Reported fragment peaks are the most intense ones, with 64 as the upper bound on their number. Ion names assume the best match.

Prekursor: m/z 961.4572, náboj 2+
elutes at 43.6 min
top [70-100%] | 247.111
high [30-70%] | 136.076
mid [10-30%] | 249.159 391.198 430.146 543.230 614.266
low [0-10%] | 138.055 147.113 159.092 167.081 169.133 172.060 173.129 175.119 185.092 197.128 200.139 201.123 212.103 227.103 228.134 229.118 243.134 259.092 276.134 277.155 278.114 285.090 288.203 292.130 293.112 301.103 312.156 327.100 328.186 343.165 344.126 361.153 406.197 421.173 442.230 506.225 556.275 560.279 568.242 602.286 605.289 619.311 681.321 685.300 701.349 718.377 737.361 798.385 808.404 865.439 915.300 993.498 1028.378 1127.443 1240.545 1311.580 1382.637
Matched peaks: 247.111 y2 +PM, 361.153 y3 +N, 277.155 b2 +LY, 391.198 b3 +N, 619.311 b5 +LD, 718.377 b6 +V, 865.439 b7 +F, 993.498 b8 +Q, 344.126 y3-NH3, 602.286 b5-NH3, 701.349 b6-NH3, 249.159 a2, 200.139 internal NL-CO, 201.123 internal LD-CO, 212.103 internal NP, 228.134 internal NL, 229.118 internal LD, 243.134 internal EL, 276.134 internal FQ, 278.114 internal YN, 292.130 internal QY, 293.112 internal YE, 328.186 internal LDV, 406.197 internal YEL, 421.173 internal QYE, 442.230 internal NLDV, 506.225 internal YNLD, 568.242 internal FQYE, 136.076 immonium Y
Assignment: LYNLDVFQYELYNPM
Confidence: 99%
Molecular formula: C91H128N18O26S
Backbone bonds with an ion: 8 of 14
Taxon: Homo sapiens
Observed mass: 1920.900 Da

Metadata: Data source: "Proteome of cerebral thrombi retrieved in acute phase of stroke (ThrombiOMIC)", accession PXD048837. Organism of origin: Homo sapiens. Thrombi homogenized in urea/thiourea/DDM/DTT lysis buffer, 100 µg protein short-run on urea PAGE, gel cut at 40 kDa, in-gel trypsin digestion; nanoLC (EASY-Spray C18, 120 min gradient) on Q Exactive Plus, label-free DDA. Cleavage enzyme: trypsin. Fragmented by HCD.